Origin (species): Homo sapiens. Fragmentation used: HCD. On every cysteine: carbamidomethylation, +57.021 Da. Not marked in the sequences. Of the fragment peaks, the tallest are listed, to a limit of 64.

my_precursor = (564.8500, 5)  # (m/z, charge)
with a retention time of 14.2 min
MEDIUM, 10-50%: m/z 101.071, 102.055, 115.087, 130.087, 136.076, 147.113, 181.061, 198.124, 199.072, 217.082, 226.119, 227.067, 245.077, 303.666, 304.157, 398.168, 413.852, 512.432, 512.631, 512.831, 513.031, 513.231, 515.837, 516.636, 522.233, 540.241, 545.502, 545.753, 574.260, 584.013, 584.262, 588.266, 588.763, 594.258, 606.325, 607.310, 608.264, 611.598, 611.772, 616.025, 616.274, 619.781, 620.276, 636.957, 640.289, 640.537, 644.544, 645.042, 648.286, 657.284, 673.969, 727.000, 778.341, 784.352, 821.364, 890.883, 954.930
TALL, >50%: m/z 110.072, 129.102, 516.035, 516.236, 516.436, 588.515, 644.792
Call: EDPQGDAAQKTDTSHHDQDHPTFN(deam)K (tentative); alternatively EDPQGDAAQKTDTSHHDQ(deam)DHPTFNK (doubtful)
The site of the modification is ambiguous.
Taxon: Homo sapiens | Precursor neutral mass: 2819.214 Da
Peak annotations (first sequence): 516.035 y23⁵⁺, 516.236 y23⁵⁺ isotope, 129.102 y1-H2O, 516.436 y23⁵⁺ 2nd isotope, 110.072 imm H, 227.067 b2-H2O, 147.113 y1, 217.082 a2, 620.276 y10²⁺, 245.077 b2, 516.636 y23⁵⁺ 3rd isotope, 784.352 y21³⁺, 304.157 y5²⁺, 607.310 y5, 398.168 int DPQG, 594.258 y15³⁺, 890.883 y15²⁺, 130.087 y1-NH3, 522.233 y13³⁺, 636.957 y16³⁺, 101.071 imm Q, 727.000 y19³⁺, 102.055 a1, 413.852 y10³⁺, 954.930 y16²⁺, 540.241 int PQGDAA